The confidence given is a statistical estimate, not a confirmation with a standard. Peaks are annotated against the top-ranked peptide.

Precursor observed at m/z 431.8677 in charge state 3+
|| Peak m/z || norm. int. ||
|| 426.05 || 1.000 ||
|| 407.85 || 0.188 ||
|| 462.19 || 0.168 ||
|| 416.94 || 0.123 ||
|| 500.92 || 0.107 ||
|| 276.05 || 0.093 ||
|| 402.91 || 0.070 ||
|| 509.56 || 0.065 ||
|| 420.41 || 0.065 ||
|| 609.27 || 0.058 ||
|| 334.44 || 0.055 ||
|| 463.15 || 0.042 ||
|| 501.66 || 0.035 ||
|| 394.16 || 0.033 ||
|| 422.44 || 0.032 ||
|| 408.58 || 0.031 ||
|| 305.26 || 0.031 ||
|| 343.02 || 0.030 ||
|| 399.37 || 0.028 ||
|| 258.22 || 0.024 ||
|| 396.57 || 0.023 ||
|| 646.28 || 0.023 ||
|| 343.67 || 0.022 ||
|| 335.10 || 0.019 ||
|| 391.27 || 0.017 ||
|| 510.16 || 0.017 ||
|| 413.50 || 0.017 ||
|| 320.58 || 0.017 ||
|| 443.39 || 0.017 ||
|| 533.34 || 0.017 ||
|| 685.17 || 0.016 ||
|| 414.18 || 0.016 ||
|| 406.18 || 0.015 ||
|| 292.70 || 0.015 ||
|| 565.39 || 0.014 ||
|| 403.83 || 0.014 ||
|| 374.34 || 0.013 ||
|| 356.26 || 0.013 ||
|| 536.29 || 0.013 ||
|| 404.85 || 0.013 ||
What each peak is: 276.05 -> y2; 462.19 -> y4; 609.27 -> y5; 416.94 -> b7^2+; 258.22 -> y2-H2O; 407.85 -> b7-H2O^2+; 500.92 -> b9-H2O^2+; 426.05 -> p-H2O^3+; 463.15 -> y4 M+1
Putative IDs:
- ANHFNTFADEK: confident
Modified residues: none
Calculated monoisotopic mass: 1292.5786 Da
Matched intensity: 69%
Protein's organism: Eubacterium limosum
Neutral mass: 1292.581 Da
Order not fixed by the main ion series: A1-T6, A8-D9, E10-K11

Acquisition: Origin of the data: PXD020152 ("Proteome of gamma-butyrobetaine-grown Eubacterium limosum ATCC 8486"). The sample was sourced from Eubacterium limosum. Experimental condition: strain: ATCC 8486; genome: CP019962.1; material: cells; treatment: gamma-butyrobetaine as growth substrate; dose: 50 mM; medium: defined anaerobic low salt medium. The digest was prepared with trypsin. Measurements were performed with Orbitrap Fusion as the instrument. Fragment masses are of low resolution, good to about 0.5 m/z.